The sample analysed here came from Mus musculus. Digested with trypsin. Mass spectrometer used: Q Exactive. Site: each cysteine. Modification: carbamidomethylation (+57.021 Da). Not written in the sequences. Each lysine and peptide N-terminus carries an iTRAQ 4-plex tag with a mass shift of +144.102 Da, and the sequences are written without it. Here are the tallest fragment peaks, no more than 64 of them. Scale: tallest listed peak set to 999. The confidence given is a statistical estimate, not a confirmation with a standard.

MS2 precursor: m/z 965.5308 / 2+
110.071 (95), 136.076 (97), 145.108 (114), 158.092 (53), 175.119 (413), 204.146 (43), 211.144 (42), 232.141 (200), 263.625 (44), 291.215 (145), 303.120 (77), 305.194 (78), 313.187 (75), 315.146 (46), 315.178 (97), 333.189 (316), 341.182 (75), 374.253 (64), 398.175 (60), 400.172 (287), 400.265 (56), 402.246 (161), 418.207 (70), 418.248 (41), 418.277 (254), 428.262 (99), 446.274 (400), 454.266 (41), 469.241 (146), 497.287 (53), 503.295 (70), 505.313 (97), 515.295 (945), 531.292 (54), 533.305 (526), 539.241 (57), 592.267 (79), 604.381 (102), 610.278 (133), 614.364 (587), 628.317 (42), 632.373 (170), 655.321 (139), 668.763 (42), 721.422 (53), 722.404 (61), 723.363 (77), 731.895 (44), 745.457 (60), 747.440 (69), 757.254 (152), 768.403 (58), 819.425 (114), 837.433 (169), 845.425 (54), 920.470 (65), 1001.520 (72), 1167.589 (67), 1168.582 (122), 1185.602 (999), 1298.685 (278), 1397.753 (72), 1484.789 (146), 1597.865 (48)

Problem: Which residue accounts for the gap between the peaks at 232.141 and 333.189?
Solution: A gap of 101.048 fits threonine (T), residue mass 101.048.

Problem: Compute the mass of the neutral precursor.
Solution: (m/z − 1.00728) × 2 = 1929.047 Da.

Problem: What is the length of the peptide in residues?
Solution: It has 16 residues.

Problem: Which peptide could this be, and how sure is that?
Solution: STLSVIPSGVQWIQDR
Reliability: 0.99

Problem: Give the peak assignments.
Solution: intact tag (145.108), y1-NH3 (158.092), y1 (175.119), a1 (204.146), internal-IP (211.144), b1 (232.141), a2 (305.194), internal-QW (315.146), b2-H2O (315.178), b2 (333.189), internal-PSGV (341.182), y3 (418.207), a3 (418.277), b3-H2O (428.262), b3 (446.274), internal-PSGVQ (469.241), a4 (505.313), b4-H2O (515.295), y4 (531.292), b4 (533.305), a5 (604.381), b5-H2O (614.364), b5 (632.373), internal-PSGVQW (655.321), b6 (745.457), y6 (845.425), y8 (1001.520), y10-H2O (1167.589), y10-NH3 (1168.582), y10 (1185.602), y11 (1298.685), y12 (1397.753), y13 (1484.789), y14 (1597.865)

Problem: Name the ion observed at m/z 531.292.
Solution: The identity of the m/z 531.292 peak is y4: the last 4 residues (IQDR), charge 1+.

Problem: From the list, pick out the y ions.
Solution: y1, y3, y4, y6, y8, y10, y11, y12, y13 and y14.